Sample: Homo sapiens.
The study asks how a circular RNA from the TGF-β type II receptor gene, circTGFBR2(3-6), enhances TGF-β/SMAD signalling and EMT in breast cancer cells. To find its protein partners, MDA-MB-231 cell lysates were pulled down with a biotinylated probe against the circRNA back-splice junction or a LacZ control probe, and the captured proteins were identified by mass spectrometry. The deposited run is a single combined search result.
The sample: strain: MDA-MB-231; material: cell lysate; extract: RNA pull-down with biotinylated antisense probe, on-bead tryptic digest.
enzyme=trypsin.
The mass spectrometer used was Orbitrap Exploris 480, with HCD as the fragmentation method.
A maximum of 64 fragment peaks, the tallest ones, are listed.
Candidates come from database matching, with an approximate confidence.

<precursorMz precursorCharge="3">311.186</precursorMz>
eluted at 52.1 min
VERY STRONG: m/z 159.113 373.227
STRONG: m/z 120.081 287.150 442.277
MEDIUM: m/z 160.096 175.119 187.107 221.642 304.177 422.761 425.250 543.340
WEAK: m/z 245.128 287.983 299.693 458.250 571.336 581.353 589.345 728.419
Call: SVFRPGLR - 99%
Modifications: none
Molecular formula: C42H70N14O10
Calculated monoisotopic mass: 930.5399 Da
Matched intensity: 87%
Bond coverage: 5 of 7
Protein's organism: Homo sapiens
Measured neutral mass: 930.536 Da
Specificity: one end was not made by the enzyme
Order not fixed by the main ion series: P5-L7
Annotation:
* 120.08 = imm F
* 159.11 = a2
* 175.12 = y1
* 187.11 = b2
* 221.64 = y4²⁺
* 299.69 = y5²⁺
* 304.18 = int. FR
* 373.23 = y6²⁺
* 422.76 = y7²⁺
* 425.25 = y4-NH3
* 442.28 = y4
* 458.25 = int. FRPG
* 581.35 = y5-NH3
* 728.42 = y6-NH3